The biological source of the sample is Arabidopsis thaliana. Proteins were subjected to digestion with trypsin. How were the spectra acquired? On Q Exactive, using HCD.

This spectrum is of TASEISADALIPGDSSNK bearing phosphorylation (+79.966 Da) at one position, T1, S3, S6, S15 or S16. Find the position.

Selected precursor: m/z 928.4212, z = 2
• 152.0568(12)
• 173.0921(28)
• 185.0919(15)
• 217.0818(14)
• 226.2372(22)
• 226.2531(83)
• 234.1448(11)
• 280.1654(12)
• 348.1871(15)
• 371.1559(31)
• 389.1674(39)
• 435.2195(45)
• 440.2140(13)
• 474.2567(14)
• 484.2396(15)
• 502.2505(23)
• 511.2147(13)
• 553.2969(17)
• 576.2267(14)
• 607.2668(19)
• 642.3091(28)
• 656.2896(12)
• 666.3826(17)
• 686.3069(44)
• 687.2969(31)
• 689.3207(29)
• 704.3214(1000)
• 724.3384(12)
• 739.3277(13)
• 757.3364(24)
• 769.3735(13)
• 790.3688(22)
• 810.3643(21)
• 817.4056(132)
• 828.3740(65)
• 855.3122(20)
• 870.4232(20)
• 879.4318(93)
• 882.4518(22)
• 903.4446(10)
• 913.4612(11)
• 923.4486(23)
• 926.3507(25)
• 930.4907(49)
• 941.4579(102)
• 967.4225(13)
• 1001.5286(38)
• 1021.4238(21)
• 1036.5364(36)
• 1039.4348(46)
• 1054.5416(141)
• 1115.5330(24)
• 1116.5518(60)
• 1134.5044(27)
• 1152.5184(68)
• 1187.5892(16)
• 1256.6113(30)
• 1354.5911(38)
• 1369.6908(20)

It is on S6, making the peptide TASEIS[+79.9663]ADALIPGDSSNK. Placement on S6 fits b4 at 389.1674, b5 at 502.2505 and y13 at 1354.5911; placement on S3 does not. A fit to b2 at 173.0921, b4 at 389.1674 and y13 at 1354.5911 is obtained with S6 and not with T1. y7 at 704.3214, y8 at 817.4056 and b11 at 1152.5184: consistent with S6, not with S15.

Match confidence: almost certain, 99%
Assigned peaks: 348.1871 -> y3 | 435.2195 -> y4 | 607.2668 -> y6 | 704.3214 -> y7 | 817.4056 -> y8 | 930.4907 -> y9 | 1001.5286 -> y10 | 1116.5518 -> y11 | 1187.5892 -> y12 | 1354.5911 -> y13 | 173.0921 -> b2 | 389.1674 -> b4 | 502.2505 -> b5 | 855.3122 -> b8 | 926.3507 -> b9 | 1039.4348 -> b10 | 1152.5184 -> b11 | 686.3069 -> y7-18 | 687.2969 -> y7-17 | 913.4612 -> y9-17 | 1256.6113 -> y13-98 | 1369.6908 -> y14-98 | 371.1559 -> b4-18 | 484.2396 -> b5-18 | 642.3091 -> b7-98 | 757.3364 -> b8-98 | 828.3740 -> b9-98 | 941.4579 -> b10-98 | 1021.4238 -> b10-18 | 1054.5416 -> b11-98 | 1134.5044 -> b11-18 | 474.2567 -> a5 | 879.4318 -> parent-98^2+ | 217.0818 -> int. SE